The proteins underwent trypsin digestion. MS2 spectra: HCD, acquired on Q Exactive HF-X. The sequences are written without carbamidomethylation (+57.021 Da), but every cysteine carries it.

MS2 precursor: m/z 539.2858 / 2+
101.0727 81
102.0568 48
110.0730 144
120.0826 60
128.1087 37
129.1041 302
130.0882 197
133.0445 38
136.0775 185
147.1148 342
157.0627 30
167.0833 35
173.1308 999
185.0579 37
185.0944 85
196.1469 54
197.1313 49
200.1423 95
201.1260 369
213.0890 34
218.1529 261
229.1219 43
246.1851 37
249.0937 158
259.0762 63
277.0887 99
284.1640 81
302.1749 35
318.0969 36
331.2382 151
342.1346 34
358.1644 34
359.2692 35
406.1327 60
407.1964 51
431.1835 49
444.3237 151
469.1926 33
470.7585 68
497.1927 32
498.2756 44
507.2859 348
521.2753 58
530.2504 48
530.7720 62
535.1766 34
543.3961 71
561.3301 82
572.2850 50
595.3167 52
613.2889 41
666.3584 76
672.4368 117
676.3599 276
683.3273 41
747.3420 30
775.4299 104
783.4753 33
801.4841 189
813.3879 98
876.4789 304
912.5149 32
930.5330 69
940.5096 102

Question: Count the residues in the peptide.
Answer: The peptide has 9 residues.

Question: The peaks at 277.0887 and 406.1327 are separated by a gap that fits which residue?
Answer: Between the peaks lies a gap of 129.0440, matching glutamate (E), for which the residue mass is 129.0426.

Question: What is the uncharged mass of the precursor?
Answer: Subtract 1.00728 from the m/z and multiply the result by 2: 1076.557 Da.

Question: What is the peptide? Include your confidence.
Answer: {"M[Oxidation]EEEVLLAK": "99%"}

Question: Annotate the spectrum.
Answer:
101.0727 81 ?
102.0568 48 immonium E
110.0730 144 ?
120.0826 60 ?
128.1087 37 ?
129.1041 302 y1-H2O+
130.0882 197 y1-NH3+
133.0445 38 ?
136.0775 185 ?
147.1148 342 y1+
157.0627 30 ?
167.0833 35 ?
173.1308 999 ?
185.0579 37 ?
185.0944 85 ?
196.1469 54 ?
197.1313 49 ?
200.1423 95 y2-H2O+
201.1260 369 y2-NH3+
213.0890 34 b2-CH4SO+
218.1529 261 y2+
229.1219 43 ?
246.1851 37 ?
249.0937 158 a2+
259.0762 63 b2-H2O+
277.0887 99 b2+
284.1640 81 ?
302.1749 35 ?
318.0969 36 ?
331.2382 151 y3+
342.1346 34 b3-CH4SO+
358.1644 34 internal EEV
359.2692 35 ?
406.1327 60 b3+
407.1964 51 ?
431.1835 49 ?
444.3237 151 y4+
469.1926 33 ?
470.7585 68 ?
497.1927 32 ?
498.2756 44 ?
507.2859 348 parent-CH4SO++
521.2753 58 ?
530.2504 48 ?
530.7720 62 parent-NH3++
535.1766 34 b4+
543.3961 71 y5+
561.3301 82 ?
572.2850 50 ?
595.3167 52 ?
613.2889 41 ?
666.3584 76 ?
672.4368 117 y6+
676.3599 276 ?
683.3273 41 ?
747.3420 30 ?
775.4299 104 ?
783.4753 33 y7-H2O+
801.4841 189 y7+
813.3879 98 ?
876.4789 304 ?
912.5149 32 y8-H2O+
930.5330 69 y8+
940.5096 102 ?

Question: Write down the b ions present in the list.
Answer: b2, b3 and b4.

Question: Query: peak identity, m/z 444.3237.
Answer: The peak at m/z 444.3237 comes from y4+, that is, the last 4 residues (LLAK), charge 1+.